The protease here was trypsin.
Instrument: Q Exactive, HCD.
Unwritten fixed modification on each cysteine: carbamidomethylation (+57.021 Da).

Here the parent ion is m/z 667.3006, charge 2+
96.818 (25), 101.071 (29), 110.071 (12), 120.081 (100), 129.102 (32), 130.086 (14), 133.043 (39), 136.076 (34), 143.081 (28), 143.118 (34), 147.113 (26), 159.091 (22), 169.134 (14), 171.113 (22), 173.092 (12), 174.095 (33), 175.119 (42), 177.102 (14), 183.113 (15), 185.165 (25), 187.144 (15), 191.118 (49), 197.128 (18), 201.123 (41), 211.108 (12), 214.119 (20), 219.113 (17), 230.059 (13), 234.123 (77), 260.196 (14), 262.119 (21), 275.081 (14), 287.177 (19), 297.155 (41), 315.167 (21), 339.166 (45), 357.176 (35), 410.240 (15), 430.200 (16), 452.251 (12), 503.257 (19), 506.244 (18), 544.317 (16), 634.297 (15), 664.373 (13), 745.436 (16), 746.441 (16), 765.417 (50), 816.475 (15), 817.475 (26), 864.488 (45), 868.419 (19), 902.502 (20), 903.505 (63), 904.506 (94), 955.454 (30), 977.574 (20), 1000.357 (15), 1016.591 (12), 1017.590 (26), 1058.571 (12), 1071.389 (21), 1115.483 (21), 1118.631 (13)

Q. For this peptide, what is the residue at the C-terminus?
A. K (lysine).

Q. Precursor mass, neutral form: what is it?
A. 1332.587 Da, where the mass equals 2 times (m/z − 1.00728).

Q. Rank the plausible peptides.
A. AFCSGSYWDLK - very high, 99%

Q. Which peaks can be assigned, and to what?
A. 147.113 = y1, 260.196 = y2, 868.419 = y7, 955.454 = y8, 1115.483 = y9, 219.113 = b2, 129.102 = y1-18, 130.086 = y1-17, 191.118 = a2, 120.081 = immonium F, 133.043 = immonium C(cam), 136.076 = immonium Y, 159.091 = immonium W
Likely interfering peptide: EVQIVTTAMTLK, charge 2, m/z 667.37; its peaks: 357.176 = b3, 664.373 = y6, 765.417 = y7, 864.488 = y8, 977.574 = y9